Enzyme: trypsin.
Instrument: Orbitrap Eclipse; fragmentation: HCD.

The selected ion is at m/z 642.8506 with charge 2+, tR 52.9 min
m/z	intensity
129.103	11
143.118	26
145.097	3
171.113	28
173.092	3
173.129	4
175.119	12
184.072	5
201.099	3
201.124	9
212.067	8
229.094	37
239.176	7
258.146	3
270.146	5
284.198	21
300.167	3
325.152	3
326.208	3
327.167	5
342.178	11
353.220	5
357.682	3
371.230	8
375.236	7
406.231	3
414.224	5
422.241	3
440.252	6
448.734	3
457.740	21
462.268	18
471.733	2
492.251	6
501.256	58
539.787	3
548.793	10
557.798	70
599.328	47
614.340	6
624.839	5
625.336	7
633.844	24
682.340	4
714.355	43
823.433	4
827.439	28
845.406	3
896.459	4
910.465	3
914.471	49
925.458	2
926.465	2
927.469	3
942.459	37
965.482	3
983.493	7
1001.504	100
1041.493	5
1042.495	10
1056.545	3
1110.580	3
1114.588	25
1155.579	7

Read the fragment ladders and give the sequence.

A precursor at m/z 642.8506 with charge 2+ means a neutral mass of 1283.687 Da.

Here is the y series, read from the C-terminus and starting from water plus a proton (19.018):
y1 175.119: +156.101 = R
y3 375.236: +200.117 = a gap that fits L/I + S, or T + V (order open)
y4 462.268: +87.032 = S
y5 599.328: +137.060 = H
y6 714.355: +115.027 = D
y7 827.439: +113.084 = L/I
y8 914.471: +87.032 = S
y9 1001.504: +87.033 = S
y10 1114.588: +113.084 = L/I
MH+ minus the last y ion: 170.11 = a gap that fits A + V, or G + L/I (order open)

b series from the N-terminal end, starting value H+ (1.007):
b2 171.113: +170.106 = a gap that fits A + V, or G + L/I (order open)
b3 284.198: +113.085 = L/I
b4 371.230: +87.032 = S
b ion 823.433: +452.203 = an open gap
b ion 910.465: +87.032 = S
b ion 1110.580: +200.115 = a gap that fits L/I + S, or T + V (order open)
Final b -> MH+ less water: 156.10 = R

Together the steps give <170.106>LSSLDHS<200.115>R, with each open stretch written as its mass. Any L could be I.

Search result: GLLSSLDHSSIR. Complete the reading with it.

GL weighs 170.106, for the gap of 170.106.
SI weighs 200.116, for the gap of 200.115.
Peptide mass: 1283.683 Da (calculated).

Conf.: firm
Fragment matches: y9 = 1001.504, y10²⁺ = 557.798, y9²⁺ = 501.256, y8 = 914.471, y5 = 599.328, y6 = 714.355, y7 = 827.439, b2 = 171.113, a2 = 143.118, y10 = 1114.588, p-H2O²⁺ = 633.844, y8²⁺ = 457.740, b3 = 284.198, y4 = 462.268, y1 = 175.119, y10-H2O²⁺ = 548.793, internal-LS = 201.124, b4 = 371.230, y9-H2O = 983.493, y3 = 375.236, y11²⁺ = 614.340, b5-H2O = 440.252, y9-H2O²⁺ = 492.251, b4-H2O = 353.220, y7²⁺ = 414.224, b8 = 823.433, internal-LS-CO = 173.129, y8-H2O = 896.459, y8-H2O²⁺ = 448.734, y6²⁺ = 357.682, b11 = 1110.580, b9 = 910.465
Likely interfering peptide: NNIPYFETSAK/2 at m/z 642.32, with b2 = 229.094, b3 = 342.178, y4 = 406.231, y6 = 682.340, y7 = 845.406, y8 = 942.459